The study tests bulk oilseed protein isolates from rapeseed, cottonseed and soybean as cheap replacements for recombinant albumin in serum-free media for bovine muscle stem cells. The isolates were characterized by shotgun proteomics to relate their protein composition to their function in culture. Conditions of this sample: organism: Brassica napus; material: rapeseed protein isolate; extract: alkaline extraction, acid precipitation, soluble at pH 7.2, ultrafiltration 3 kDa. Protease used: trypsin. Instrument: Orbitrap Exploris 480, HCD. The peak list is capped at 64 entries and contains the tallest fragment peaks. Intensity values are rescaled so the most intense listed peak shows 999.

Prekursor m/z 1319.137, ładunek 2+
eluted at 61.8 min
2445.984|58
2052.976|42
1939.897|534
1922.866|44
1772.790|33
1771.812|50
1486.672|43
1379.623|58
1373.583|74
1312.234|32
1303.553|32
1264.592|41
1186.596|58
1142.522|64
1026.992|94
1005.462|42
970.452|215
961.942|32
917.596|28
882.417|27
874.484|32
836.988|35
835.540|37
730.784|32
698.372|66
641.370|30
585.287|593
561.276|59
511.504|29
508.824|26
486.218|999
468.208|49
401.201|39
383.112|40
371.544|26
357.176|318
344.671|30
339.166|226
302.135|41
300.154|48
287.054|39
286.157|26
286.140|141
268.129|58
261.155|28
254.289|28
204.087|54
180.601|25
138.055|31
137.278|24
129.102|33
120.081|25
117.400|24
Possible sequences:
#1 (ac)-AATAEVIPAGEVIAC(cam)HTVEDWNNK (firm, 99%)
PTMs: acetylation on the N-terminus and carbamidomethylation on C15
Protein's organism: Brassica napus
Precursor neutral mass: 2636.259 Da
Residues whose order the peaks leave open: A1-T3, P8-A9, G10-V12, A14-C15, T17-D20, W21-N22, N23-K24
Ion assignments:
2445.984|58 (?)
2052.976|42 (y18)
1939.897|534 (y17)
1922.866|44 (y17-NH3)
1772.790|33 (?)
1771.812|50 (y15)
1486.672|43 (y12)
1379.623|58 (?)
1373.583|74 (y11)
1312.234|32 (?)
1303.553|32 (?)
1264.592|41 (?)
1186.596|58 (?)
1142.522|64 (y9)
1026.992|94 (y18(2+))
1005.462|42 (y8)
970.452|215 (y17(2+))
961.942|32 (y17-NH3(2+))
917.596|28 (?)
882.417|27 (?)
874.484|32 (?)
836.988|35 (?)
835.540|37 (?)
730.784|32 (?)
698.372|66 (b7)
641.370|30 (?)
585.287|593 (b6)
561.276|59 (y4)
511.504|29 (?)
508.824|26 (?)
486.218|999 (b5)
468.208|49 (b5-H2O)
401.201|39 (internal TAEV)
383.112|40 (?)
371.544|26 (?)
357.176|318 (b4)
344.671|30 (?)
339.166|226 (b4-H2O)
302.135|41 (internal TAE)
300.154|48 (internal AEV)
287.054|39 (?)
286.157|26 (?)
286.140|141 (b3)
268.129|58 (b3-H2O)
261.155|28 (y2)
254.289|28 (?)
204.087|54 (?)
180.601|25 (?)
138.055|31 (?)
137.278|24 (?)
129.102|33 (y1-H2O)
120.081|25 (?)
117.400|24 (?)